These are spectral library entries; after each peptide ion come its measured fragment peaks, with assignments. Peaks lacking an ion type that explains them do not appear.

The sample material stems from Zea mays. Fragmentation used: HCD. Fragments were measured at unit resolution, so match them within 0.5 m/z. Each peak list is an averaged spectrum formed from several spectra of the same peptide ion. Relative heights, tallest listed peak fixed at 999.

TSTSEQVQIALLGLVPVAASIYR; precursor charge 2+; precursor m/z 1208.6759
1145.78;999 [y(11)]
876.64;847 [y(8)]
1146.76;537 [y(11) isotope]
1443.00;460 [y(14)]
1258.84;413 [y(12)]
1443.98;361 [y(14) isotope]
975.67;338 [y(9)]
877.61;323 [y(8) isotope]
1371.95;264 [y(13)]
1259.80;241 [y(12) isotope]
1372.95;225 [y(13) isotope]
976.66;164 [y(9) isotope]
1088.78;163 [y(10)]
1684.09;157 [y(16)]
1556.05;155 [y(15)]
1685.11;146 [y(16) isotope]
1557.04;119 [y(15) isotope]
733.46;105 [b(7)]
680.49;99 [y(6)]
1089.73;97 [y(10) isotope]
974.63;83 [b(9)]
1045.58;78 [b(10)]
634.43;73 [b(6)]
715.45;68 [b(7)-H2O]
538.40;64 [y(4)]
616.37;63 [b(6)-H2O]
861.52;61 [b(8)]
609.48;56 [y(5)]
1027.59;53 [b(10)-H2O]
1158.70;53 [b(11)]
175.20;52 [y(1)]
843.49;52 [b(8)-H2O]
Confidence: 0.99

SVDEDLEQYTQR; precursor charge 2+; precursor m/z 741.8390
159.12;999 [a(2)]
824.48;661 [y(6)]
1296.66;537 [y(10)]
695.44;485 [y(5)]
1052.59;455 [y(8)]
937.57;405 [y(7)]
567.37;341 [y(4)]
187.14;262 [b(2)]
404.27;258 [y(3)]
1297.67;236 [y(10) isotope]
1181.59;203 [y(9)]
302.17;186 [b(3)]
825.48;186 [y(6) isotope]
175.13;173 [y(1)]
1053.59;162 [y(8) isotope]
938.57;142 [y(7) isotope]
696.45;126 [y(5) isotope]
678.43;118 [y(5)-NH3]
1182.64;98 [y(9) isotope]
528.26;98 [b(5)-H2O]
568.38;85 [y(4) isotope]
806.51;77 [y(6)-H2O]
546.29;72 [b(5)]
677.44;67 [y(5)-H2O]
1278.65;60 [y(10)-H2O]
286.20;59 [y(2)-NH3]
920.56;56 [y(7)-NH3]
1163.64;51 [y(9)-H2O]
Confidence: 0.99

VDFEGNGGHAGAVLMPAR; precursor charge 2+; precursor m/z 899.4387
343.35;999 [y(3)]
814.62;852 [y(8)]
175.05;577 [y(1)]
1136.64;374 [y(12)]
474.38;342 [y(4)]
719.29;336 [b(7)]
587.43;321 [y(5)]
1005.71;301 [y(10)-NH3]
Confidence: 0.99